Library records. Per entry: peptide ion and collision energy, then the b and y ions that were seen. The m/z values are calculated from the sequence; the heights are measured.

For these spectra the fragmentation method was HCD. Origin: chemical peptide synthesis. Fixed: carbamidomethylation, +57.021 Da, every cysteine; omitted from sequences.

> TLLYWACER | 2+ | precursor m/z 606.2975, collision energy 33
175.119:75 (y1);
215.139:100 (b2);
304.162:4 (y2);
328.223:14 (b3);
361.158:10 (y5^2);
464.192:5 (y3);
535.229:31 (y4);
721.309:56 (y5);
884.372:66 (y6);
997.456:51 (y7)

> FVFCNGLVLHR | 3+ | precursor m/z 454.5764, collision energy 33
175.119:100 (y1);
247.144:34 (b2);
312.178:48 (y2);
425.262:81 (y3);
484.758:26 (y8^2);
524.330:70 (y4);
637.414:16 (y5);
694.436:57 (y6);
808.479:88 (y7);
968.509:18 (y8)

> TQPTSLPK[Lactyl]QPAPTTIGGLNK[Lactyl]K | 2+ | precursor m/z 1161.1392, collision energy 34
147.113:5 (y1);
230.114:37 (b2);
347.229:9 (y2);
461.272:10 (y3);
574.356:5 (y4);
611.327:6 (b11^2);
628.330:10 (b6);
631.377:8 (y5);
688.399:42 (y6);
801.483:12 (y7);
847.478:9 (y15^2);
902.531:13 (y8);
1100.631:65 (y10);
1171.668:7 (y11);
1268.721:100 (y12);
1596.896:6 (y14);
1693.948:56 (y15)

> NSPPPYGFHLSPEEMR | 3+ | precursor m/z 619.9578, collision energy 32
175.119:84 (y1);
202.082:18 (b2);
218.105:10 (y3^2);
282.626:2 (y4^2);
299.135:21 (b3);
306.159:22 (y2);
431.210:20 (y7^2);
499.740:1 (y8^2);
564.245:18 (y4);
601.785:9 (y10^2);
647.814:3 (b12^2);
661.297:25 (y5);
683.316:2 (y11^2);
713.325:6 (b7);
731.843:55 (y12^2);
748.329:38 (y6);
780.369:100 (y13^2);
828.896:35 (y14^2);
842.377:20 (b15^2);
861.413:34 (y7);
998.472:27 (y8);
1462.678:4 (y12);
1559.731:1 (y13)